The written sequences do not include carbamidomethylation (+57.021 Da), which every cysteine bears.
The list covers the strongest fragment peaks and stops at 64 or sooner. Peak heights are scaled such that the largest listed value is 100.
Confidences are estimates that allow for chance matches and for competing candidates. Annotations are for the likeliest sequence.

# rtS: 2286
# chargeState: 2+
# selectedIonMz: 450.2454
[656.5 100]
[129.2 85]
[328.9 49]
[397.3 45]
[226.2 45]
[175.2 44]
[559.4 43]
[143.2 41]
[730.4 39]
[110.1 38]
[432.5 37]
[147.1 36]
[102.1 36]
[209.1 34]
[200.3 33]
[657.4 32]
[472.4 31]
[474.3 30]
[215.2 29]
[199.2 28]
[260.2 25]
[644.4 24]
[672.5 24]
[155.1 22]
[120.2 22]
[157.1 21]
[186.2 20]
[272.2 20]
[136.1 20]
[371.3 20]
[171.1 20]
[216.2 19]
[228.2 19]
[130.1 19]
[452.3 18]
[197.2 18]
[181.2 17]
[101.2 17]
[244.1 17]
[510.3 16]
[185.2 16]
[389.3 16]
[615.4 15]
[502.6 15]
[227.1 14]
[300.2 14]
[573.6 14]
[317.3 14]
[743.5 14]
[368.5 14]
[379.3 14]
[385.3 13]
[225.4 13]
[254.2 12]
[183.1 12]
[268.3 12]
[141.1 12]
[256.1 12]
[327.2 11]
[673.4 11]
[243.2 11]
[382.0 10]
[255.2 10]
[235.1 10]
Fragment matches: 147.1 -> y1, 260.2 -> y2, 389.3 -> y3, 656.5 -> y6, 328.9 -> y6 2+, 244.1 -> b2, 129.2 -> y1-H2O, 243.2 -> y2-NH3, 226.2 -> b2-H2O, 102.1 -> a1, 657.4 -> y6 iso1
Call: (+42.01)-SNVPAELK (confidence 0.95)
Modified residues: acetylation on the N-terminus | Formula: C39H66N10O14 | Theoretical neutral mass: 898.4760 Da | Explained intensity: 29% | Measured neutral mass: 898.476 Da

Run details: Proteins were cut into peptides with trypsin. Fragmentation: HCD. Expect fragment mass errors of up to 0.5 m/z.